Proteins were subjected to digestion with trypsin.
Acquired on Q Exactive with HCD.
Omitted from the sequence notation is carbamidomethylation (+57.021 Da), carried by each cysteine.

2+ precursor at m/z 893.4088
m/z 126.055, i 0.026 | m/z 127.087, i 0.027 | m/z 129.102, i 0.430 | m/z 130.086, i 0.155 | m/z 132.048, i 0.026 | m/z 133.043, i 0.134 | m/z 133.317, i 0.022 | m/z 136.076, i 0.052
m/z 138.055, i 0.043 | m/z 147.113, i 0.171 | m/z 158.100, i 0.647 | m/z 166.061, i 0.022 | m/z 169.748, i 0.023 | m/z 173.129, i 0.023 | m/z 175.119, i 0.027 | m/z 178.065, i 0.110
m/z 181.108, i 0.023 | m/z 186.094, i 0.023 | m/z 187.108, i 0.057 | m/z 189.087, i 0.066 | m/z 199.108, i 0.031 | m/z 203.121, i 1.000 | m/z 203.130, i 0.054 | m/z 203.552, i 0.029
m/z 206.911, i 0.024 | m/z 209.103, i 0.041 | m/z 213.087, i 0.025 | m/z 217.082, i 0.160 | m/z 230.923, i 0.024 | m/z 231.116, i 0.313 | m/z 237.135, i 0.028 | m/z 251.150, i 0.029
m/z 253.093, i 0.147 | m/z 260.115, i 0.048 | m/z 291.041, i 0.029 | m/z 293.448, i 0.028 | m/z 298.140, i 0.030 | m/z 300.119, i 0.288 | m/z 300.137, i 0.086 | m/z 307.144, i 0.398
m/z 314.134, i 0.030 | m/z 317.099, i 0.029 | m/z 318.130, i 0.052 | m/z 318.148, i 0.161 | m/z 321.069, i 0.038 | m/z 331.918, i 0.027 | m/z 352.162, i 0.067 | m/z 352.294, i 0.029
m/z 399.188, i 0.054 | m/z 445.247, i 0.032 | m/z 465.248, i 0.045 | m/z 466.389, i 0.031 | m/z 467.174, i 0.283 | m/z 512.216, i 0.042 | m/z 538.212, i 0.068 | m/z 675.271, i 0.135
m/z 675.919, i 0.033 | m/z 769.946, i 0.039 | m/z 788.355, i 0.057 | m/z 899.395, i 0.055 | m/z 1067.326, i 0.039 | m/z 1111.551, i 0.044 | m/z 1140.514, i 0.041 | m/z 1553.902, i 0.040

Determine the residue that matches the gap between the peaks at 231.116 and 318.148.
The separation is 87.032, consistent with serine (S) at residue mass 87.032.

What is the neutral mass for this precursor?
In daltons, 1784.803, from (m/z − 1.00728) × 2.

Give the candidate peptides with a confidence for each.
{"MVSETVHDVLHACCK": 0.99}

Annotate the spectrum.
  129.102 y1-H2O+
  130.086 y1-NH3+
  133.043 imm. C(cam)
  147.113 y1+
  181.108 HA-CO internal
  187.108 VS internal
  189.087 SE-CO internal
  203.121 a2+
  209.103 HA internal
  217.082 SE internal
  231.116 b2+
  237.135 VH internal
  251.150 LH internal
  253.093 HD internal
  300.119 SET-H2O internal
  300.137 b3-H2O+
  307.144 y2+
  318.130 SET internal
  318.148 b3+
  321.069 CC internal
  352.162 VHD internal
  465.248 HDVL internal
  467.174 y3+
  538.212 y4+
  675.271 y5+
  788.355 y6+
  899.395 b8+
  1111.551 b10+

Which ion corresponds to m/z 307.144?
You are looking at y2+ at m/z 307.144, which corresponds to the last 2 residues (CK), charge 1+.

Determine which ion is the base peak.
mz=203.121; ion=a2+; description=the first 2 residues (MV), charge 1+, minus CO

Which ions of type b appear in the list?
b2, b3, b8 and b10.